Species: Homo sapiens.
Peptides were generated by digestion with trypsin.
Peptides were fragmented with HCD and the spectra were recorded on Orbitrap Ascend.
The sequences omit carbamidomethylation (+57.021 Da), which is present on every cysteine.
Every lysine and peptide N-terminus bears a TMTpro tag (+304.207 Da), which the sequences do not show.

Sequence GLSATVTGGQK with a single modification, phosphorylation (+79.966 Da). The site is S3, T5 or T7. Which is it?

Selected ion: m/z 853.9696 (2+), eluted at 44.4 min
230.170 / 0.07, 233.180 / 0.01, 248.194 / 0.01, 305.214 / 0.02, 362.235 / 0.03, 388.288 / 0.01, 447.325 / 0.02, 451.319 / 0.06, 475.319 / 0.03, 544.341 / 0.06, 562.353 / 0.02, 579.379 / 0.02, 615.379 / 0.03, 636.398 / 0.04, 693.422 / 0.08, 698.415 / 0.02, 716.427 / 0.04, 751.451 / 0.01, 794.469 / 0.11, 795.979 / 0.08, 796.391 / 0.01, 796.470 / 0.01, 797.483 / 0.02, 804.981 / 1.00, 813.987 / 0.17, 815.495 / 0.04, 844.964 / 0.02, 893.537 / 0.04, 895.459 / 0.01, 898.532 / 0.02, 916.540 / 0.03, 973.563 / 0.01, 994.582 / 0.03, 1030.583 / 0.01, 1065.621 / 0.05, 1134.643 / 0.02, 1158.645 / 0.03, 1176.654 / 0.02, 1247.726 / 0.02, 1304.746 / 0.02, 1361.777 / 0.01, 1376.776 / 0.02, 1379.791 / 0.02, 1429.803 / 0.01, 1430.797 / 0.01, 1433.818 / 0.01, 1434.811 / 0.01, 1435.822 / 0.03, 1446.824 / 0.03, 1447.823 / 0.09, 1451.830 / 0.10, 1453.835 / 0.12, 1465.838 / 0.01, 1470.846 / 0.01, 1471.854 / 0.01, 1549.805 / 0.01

What is seen for y7 at 994.582 and y8 at 1065.621 fits S3 and does not fit T5. A fit to y5 at 794.469, y6 at 893.537 and y8 at 1065.621 is obtained with S3 and not with T7. The modified site is S3, giving GLS(ph)ATVTGGQK.

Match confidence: 0.99
Assignments:
ion	m/z
intact tag	305.214
b1	362.235
a2	447.325
y1	451.319
b2	475.319
b3-H3PO4	544.341
y2-NH3	562.353
y2	579.379
b4-H3PO4	615.379
y3	636.398
y4	693.422
b5-H3PO4	716.427
y5	794.469
b5-H2O	796.391
parent-H3PO4 2+	804.981
b6-H3PO4	815.495
parent-H2O 2+	844.964
y6	893.537
b6-H2O	895.459
b7-H3PO4	916.540
b8-H3PO4	973.563
y7	994.582
b9-H3PO4	1030.583
y8	1065.621
y9-H3PO4	1134.643
b10-H3PO4	1158.645
y10-H3PO4	1247.726